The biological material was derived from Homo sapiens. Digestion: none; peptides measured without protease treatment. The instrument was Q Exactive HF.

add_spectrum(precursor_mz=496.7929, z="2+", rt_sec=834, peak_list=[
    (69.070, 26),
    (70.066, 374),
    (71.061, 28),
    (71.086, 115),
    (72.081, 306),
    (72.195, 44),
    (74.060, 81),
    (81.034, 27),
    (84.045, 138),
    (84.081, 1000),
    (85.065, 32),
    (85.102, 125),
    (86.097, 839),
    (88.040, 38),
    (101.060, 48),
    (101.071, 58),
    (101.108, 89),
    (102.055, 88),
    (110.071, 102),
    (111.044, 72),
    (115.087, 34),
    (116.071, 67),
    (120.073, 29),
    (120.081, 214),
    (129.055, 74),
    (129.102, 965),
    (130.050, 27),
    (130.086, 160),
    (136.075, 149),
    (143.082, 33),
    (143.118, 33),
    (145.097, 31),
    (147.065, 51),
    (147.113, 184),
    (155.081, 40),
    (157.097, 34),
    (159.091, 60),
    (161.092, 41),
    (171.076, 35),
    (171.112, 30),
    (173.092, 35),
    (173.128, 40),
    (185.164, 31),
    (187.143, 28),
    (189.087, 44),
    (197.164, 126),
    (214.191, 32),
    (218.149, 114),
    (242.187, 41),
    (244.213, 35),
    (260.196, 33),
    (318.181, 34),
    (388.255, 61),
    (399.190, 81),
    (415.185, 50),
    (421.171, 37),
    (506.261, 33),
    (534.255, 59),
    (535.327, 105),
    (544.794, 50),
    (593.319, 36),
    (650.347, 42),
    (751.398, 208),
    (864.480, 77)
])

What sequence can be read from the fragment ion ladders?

For precursor m/z 496.7929 and charge 2+: neutral mass 991.571 Da.

y ions: C-terminus first, starting mass water plus a proton (19.018):
y1 147.113: +128.095 = K
y2 218.149: +71.036 = A
y4 388.255: +170.106 = a gap that could be A + V, or G + L/I
y5 535.327: +147.072 = F
y6 650.347: +115.020 = D
y7 751.398: +101.051 = T
y8 864.480: +113.082 = L/I
Going from the last y ion to the whole peptide (MH+): 128.10 = K

Reading, N- to C-terminus: KLTDF<170.106>AK (unresolved stretches are given as masses). Read L as L or I.

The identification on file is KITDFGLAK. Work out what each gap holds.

170.106 = GL (calculated 170.106)
The peptide's calculated mass is 991.570 Da.

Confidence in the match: 99%
What each peak is: 74.060 (T immonium), 84.081 (K-17 immonium), 86.097 (L/I immonium), 88.040 (D immonium), 101.108 (a(1)), 120.081 (F immonium), 129.102 (y(1)-18), 130.086 (y(1)-17), 147.113 (y(1)), 214.191 (a(2)), 218.149 (y(2)), 242.187 (b(2)), 318.181 (internal-FGL), 388.255 (y(4)), 421.171 (internal-TDFG), 535.327 (y(5)), 650.347 (y(6)), 751.398 (y(7)), 864.480 (y(8))